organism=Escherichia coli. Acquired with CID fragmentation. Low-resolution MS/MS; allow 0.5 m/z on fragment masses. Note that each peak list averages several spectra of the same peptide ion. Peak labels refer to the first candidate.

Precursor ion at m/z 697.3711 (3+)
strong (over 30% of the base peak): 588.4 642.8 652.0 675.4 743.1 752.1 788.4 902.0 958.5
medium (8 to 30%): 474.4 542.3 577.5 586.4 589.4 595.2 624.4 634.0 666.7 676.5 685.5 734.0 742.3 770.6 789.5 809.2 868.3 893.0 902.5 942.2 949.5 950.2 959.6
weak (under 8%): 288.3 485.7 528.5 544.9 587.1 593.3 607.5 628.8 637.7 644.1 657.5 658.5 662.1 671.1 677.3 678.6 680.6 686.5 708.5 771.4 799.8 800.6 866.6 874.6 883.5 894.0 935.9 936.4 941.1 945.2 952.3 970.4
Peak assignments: {"y2 +LR": 288.3, "y4 +DA": 474.4, "y5 +N": 588.4, "y6 +S": 675.4, "y7 +L": 788.4, "y16+++": 542.3, "y19++ +PPA": 945.2, "b12++": 544.9, "b13++ +T": 595.2, "b14++ +I": 652.0, "b15++ +L": 708.5, "b16++ +S": 752.1, "b17++ +N": 809.2, "b18++ +D": 866.6, "b19++ +A": 902.0, "b20++ +L": 958.5, "y8-H2O": 883.5, "b14-H2O++": 642.8, "b16-H2O++": 743.1, "b19-H2O++": 893.0, "b6-H2O or b13-H2O++": 586.4, "y5 13C": 589.4, "y6 13C": 676.5, "y7 13C": 789.5}
Likeliest peptide: SNPPAHGASVVATILSNDALR, 99%
Theoretical neutral mass: 2089.0916 Da
Share of listed intensity explained: 68%
Backbone bonds with an ion: 11 of 20
Protein: Aspartate aminotransferase (aspC, P00509)
Order not shown by the fragments: S1-N2, P3-A5, H6-A12